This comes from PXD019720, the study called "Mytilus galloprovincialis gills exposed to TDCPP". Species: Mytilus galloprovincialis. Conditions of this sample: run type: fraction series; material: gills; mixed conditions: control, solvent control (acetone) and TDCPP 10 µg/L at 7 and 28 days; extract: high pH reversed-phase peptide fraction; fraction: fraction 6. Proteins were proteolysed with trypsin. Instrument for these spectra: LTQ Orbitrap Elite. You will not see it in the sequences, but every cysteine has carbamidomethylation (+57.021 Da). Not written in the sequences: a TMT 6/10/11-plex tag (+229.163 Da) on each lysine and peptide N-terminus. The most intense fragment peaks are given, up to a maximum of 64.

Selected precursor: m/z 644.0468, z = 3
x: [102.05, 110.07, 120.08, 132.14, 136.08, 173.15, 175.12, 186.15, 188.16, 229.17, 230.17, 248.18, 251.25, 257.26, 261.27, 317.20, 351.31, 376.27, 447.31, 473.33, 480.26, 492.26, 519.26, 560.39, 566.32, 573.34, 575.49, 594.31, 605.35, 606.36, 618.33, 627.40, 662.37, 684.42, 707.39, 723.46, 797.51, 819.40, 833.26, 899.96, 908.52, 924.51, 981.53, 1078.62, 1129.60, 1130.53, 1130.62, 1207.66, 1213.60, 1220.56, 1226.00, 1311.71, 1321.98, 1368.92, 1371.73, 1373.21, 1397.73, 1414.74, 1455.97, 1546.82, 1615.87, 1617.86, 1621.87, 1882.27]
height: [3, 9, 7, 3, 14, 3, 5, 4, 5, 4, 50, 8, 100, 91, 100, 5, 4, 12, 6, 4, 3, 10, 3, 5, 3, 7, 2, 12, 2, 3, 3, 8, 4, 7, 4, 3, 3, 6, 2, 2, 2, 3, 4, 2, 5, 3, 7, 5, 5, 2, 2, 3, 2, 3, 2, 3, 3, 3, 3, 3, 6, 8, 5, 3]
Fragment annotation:
y1 +K 376.27
y2 +A 447.31
y3 +L 560.39
y4 +Y 723.46
y6 +EE 981.53
b1 +S 317.20
b5 1078.62
b6 +E 1207.66
imm(E) 102.05
imm(F) 120.08
imm(Y) 136.08
cleaved tag 230.17
Assignment: SQKFEEYLAK (confidence 90%)
Chemical formula: C81[13C]12H147N16[15N]3O24
From protein: 2-oxoglutarate dehydrogenase, mitochondrial (MGAL_10B090584, A0A8B6D0A9)
Taxon: Mytilus galloprovincialis
Observed mass: 1929.119 Da